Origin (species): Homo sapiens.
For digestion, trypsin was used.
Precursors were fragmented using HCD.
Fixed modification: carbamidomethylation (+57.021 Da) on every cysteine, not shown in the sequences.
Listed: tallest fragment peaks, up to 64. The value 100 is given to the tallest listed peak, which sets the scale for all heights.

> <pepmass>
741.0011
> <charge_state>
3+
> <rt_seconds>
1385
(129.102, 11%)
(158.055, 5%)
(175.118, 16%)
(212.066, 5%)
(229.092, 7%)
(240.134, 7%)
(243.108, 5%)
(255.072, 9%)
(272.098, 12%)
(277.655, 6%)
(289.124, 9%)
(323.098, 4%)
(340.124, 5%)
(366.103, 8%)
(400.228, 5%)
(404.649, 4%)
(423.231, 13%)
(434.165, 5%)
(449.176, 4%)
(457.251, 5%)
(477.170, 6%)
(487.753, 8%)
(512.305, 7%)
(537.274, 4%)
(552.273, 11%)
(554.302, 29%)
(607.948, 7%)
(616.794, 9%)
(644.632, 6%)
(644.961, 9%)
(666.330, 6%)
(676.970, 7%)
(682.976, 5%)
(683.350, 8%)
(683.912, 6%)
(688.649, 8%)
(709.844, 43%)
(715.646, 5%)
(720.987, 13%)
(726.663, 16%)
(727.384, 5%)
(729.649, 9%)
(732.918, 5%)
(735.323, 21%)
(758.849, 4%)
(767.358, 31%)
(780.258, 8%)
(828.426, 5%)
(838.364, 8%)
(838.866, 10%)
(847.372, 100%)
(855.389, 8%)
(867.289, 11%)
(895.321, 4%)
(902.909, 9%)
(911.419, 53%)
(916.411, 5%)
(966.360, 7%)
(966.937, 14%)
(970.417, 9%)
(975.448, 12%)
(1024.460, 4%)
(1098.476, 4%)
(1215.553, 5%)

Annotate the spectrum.
175.118 is y1 +R, 423.231 is y7(2+), 487.753 is y8(2+) +E, 552.273 is y9(2+) +E, 616.794 is y10(2+) +E, 666.330 is y11(2+) +V, 709.844 is y12(2+) +S, 767.358 is y13(2+) +D, 847.372 is y14(2+) +C, 911.419 is y15(2+) +K, 607.948 is y15(3+), 975.448 is y16(2+) +Q, 688.649 is y17(3+) +N, 158.055 is b1 +(+43.01)-N, 272.098 is b2 +N, 727.384 is y6-NH3, 828.426 is y7-NH3, 1215.553 is y10-NH3, 758.849 is y13-NH3(2+), 838.364 is y14-H2O(2+), 838.866 is y14-NH3(2+), 902.909 is y15-NH3(2+), 966.937 is y16-NH3(2+), 255.072 is b2-NH3, 735.323 is p-NH3(3+), 243.108 is int(NQ)

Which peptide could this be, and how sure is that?
1. (+43.01)-NNQKCDSVEEETGINRER (prob. 0.99)